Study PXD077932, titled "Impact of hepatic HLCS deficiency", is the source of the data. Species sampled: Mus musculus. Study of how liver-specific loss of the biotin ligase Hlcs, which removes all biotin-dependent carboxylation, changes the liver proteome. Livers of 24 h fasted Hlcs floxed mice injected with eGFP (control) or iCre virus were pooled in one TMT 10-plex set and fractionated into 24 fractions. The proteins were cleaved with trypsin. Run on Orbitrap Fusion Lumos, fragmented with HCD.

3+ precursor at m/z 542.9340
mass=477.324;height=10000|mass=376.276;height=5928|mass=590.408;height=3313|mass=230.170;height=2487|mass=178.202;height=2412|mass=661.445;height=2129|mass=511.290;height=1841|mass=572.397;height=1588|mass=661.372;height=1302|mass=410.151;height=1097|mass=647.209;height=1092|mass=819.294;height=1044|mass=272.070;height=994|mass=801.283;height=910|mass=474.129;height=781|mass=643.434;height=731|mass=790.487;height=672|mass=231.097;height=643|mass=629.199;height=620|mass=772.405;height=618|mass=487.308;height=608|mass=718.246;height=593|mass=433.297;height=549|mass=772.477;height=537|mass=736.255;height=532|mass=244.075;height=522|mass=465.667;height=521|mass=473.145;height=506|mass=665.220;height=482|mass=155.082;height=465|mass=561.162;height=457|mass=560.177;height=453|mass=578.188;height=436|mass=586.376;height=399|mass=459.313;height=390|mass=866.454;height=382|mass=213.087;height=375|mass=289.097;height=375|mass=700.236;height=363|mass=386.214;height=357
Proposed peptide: QC[Carbamidomethyl]SDSSATEALTK[TMT6plex] - 99%
Mods: carbamidomethylation on C2 and a TMT 6/10/11-plex tag on K13 | Molecular formula: C62[13C]4H112N17[15N]O27S | Intensity explained: 74% | Bonds covered: 9 of 12 | Order not shown by the fragments: Q1-C2, S3-S5
Explained peaks: 376.276 [y1]; 477.324 [y2]; 590.408 [y3]; 661.445 [y4]; 790.487 [y5]; 289.097 [b2]; 578.188 [b5]; 665.220 [b6]; 736.255 [b7]; 459.313 [y2-H2O]; 572.397 [y3-H2O]; 643.434 [y4-H2O]; 772.477 [y5-H2O]; 272.070 [b2-NH3]; 473.145 [b4-H2O]; 474.129 [b4-NH3]; 560.177 [b5-H2O]; 561.162 [b5-NH3]; 647.209 [b6-H2O]; 718.246 [b7-H2O]; 819.294 [b8-H2O]; 213.087 [TE-H2O internal]; 231.097 [TE internal]; 230.170 [intact tag]